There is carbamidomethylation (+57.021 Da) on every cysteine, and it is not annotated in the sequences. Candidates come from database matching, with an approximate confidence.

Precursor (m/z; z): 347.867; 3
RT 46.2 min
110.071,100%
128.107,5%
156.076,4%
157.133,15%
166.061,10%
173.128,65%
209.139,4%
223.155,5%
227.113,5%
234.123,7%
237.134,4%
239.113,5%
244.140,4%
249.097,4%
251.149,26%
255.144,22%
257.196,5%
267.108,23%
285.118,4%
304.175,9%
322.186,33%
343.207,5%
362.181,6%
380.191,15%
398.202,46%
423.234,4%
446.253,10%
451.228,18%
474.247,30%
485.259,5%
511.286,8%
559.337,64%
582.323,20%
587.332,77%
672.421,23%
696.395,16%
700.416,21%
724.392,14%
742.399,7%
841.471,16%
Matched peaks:
| m/z | ion |
|---|---|
| 255.14 | y2 |
| 841.47 | y7 |
| 237.13 | y2-H2O |
| 173.13 | a2 |
| 343.21 | internal SRV |
| 474.25 | internal SRVM |
| 110.07 | imm. H |
Best match: SLSRVMIHV
Probability correct: 90%
Chemical formula: C45H80N14O12S
Monoisotopic mass: 1040.5801 Da
Backbone bonds with an ion: 2 of 8
Protein match: Induced myeloid leukemia cell differentiation protein Mcl-1 (MCL1, Q07820)
Precursor neutral mass: 1040.579 Da
Order not shown by the fragments: S1-L2, S3-I7, H8-V9

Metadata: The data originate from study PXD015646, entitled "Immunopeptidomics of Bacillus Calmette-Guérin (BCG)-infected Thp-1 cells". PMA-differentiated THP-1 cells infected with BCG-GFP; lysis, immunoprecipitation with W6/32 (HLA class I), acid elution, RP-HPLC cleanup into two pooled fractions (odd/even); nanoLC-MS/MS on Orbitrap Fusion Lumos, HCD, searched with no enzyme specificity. Conditions of this sample: organism: Homo sapiens infected with Mycobacterium bovis BCG; strain: THP-1; material: macrophage-like cells (PMA-differentiated); treatment: infection with BCG-GFP; extract: HLA class I-bound peptides (W6/32 immunoprecipitation); fraction: pooled even HPLC fractions. The workflow contained no protease digestion step. MS instrument: Orbitrap Fusion Lumos.